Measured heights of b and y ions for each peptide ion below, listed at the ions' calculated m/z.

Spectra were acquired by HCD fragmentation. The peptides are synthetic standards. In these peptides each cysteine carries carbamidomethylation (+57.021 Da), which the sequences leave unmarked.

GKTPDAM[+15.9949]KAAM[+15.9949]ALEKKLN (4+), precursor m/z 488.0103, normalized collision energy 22
186.124, 21 (b2) / 484.263, 71 (y13(3+)) / 499.251, 7 (b5) / 554.957, 43 (y15(3+)) / 588.639, 100 (y16(3+))

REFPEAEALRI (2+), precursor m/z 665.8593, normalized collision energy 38
132.102, 7 (y1) / 286.151, 27 (b2) / 288.203, 16 (y2) / 365.680, 8 (b6(2+)) / 401.287, 8 (y3) / 430.201, 8 (b7(2+)) / 433.219, 19 (b3) / 449.753, 10 (y8(2+)) / 472.324, 41 (y4) / 600.312, 34 (b10(2+)) /
659.315, 48 (b5) / 672.404, 33 (y6) / 730.352, 43 (b6) / 801.446, 11 (y7) / 859.394, 100 (b7) / 898.499, 73 (y8) / 930.432, 80 (b8) / 1043.516, 37 (b9) / 1045.568, 49 (y9) / 1174.610, 34 (y10)

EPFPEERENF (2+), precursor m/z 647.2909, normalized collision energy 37
166.086, 7 (y1) / 227.103, 16 (b2) / 280.129, 1 (y2) / 374.171, 3 (b3) / 460.709, 21 (y7(2+)) / 565.273, 12 (y4) / 694.315, 35 (y5) / 823.358, 34 (y6) / 920.411, 100 (y7) / 1067.479, 21 (y8) /
1164.532, 1 (y9)

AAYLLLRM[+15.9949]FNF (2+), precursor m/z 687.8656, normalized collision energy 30
143.081, 12 (b2) / 166.086, 10 (y1) / 280.129, 17 (y2) / 306.145, 100 (b3) / 419.229, 43 (b4) / 427.198, 1 (y3) / 474.770, 6 (b8(2+)) / 532.313, 19 (b5) / 535.297, 3 (y8(2+)) / 574.233, 2 (y4) /
645.397, 4 (b6) / 730.334, 29 (y5) / 801.498, 16 (b7) / 843.418, 47 (y6) / 948.534, 10 (b8) / 956.502, 54 (y7) / 1069.586, 26 (y8) / 1095.602, 16 (b9) / 1209.645, 5 (b10) / 1232.650, 5 (y9)

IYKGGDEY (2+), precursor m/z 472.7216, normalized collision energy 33
182.081, 100 (y1) / 277.155, 8 (b2) / 311.124, 3 (y2) / 317.663, 3 (b6(2+)) / 405.250, 2 (b3) / 426.151, 1 (y3) / 462.271, 3 (b4) / 519.293, 4 (b5) / 540.194, 6 (y5) / 634.320, 17 (b6) /
668.289, 95 (y6) / 763.362, 17 (b7) / 831.352, 57 (y7)

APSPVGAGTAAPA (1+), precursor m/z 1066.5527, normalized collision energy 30
187.108, 27 (y2) / 256.129, 12 (b3) / 452.250, 27 (b5) / 509.272, 45 (b6) / 580.309, 39 (b7) / 637.330, 16 (b8) / 738.378, 31 (b9) / 809.415, 73 (b10) / 811.431, 36 (y10) / 880.452, 100 (b11)